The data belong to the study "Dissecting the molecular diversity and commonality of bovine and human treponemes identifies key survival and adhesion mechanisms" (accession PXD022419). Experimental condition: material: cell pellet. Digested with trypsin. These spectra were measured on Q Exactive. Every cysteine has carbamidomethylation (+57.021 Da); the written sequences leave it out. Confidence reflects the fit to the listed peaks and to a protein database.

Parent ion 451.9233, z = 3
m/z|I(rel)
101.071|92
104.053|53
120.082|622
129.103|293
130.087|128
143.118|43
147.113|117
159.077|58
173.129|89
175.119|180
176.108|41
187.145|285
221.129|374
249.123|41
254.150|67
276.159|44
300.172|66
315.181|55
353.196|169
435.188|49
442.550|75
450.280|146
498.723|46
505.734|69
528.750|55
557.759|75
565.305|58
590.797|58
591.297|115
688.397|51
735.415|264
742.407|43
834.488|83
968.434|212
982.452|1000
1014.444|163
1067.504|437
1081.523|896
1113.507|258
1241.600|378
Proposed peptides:
1) TFASIVGLDFKR (99%)
Modified residues: none; Molecular formula: C63H100N16O17; Calculated mass: 1352.7452 Da; Explained intensity: 24%; Bonds covered: 6 of 11; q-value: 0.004; From protein: AAA family ATPase (FUT82_11425, A0A0B7GT59); Position in protein: 57-68; Measured neutral mass: 1352.748 Da
Marked peaks: 120.082 = immonium F, 175.119 = y1, 221.129 = a2, 249.123 = b2, 450.280 = y3, 565.305 = y4, 735.415 = y6, 834.488 = y7